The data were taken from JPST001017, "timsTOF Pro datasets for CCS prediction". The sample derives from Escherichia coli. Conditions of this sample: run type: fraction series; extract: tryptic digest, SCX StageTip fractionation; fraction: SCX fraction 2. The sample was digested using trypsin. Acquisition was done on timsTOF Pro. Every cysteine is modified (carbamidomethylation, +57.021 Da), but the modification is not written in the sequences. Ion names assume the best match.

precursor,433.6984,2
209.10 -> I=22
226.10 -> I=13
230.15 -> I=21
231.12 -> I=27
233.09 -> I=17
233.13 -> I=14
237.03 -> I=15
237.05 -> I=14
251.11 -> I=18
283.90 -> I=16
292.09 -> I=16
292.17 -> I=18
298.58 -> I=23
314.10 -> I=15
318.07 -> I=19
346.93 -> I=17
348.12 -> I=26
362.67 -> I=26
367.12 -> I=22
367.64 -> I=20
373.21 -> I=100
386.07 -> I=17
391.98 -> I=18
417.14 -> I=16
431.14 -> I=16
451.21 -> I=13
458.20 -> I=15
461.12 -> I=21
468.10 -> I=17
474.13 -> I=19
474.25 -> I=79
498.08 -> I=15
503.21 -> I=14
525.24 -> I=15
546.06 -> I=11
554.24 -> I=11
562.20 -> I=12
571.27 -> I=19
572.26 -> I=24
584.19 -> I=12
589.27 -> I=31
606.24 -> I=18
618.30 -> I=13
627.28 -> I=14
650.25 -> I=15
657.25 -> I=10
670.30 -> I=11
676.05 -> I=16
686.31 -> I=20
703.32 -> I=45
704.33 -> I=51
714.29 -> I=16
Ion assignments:
y3	373.21
y4	474.25
y5-H2O	571.27
y5-NH3	572.26
y5	589.27
y6-NH3	686.31
y6	703.32
Ranking:
1. YNDTPEK: confident
Modifications: none
Calculated monoisotopic mass: 865.3818 Da
Error: +0.6 ppm
Bonds covered: 4 of 6
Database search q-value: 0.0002
Protein: 3-oxoacyl-[acyl-carrier-protein] synthase 1 (fabB, P0A953)
Residues: 211-217
Stretches of unproven order: P5-K7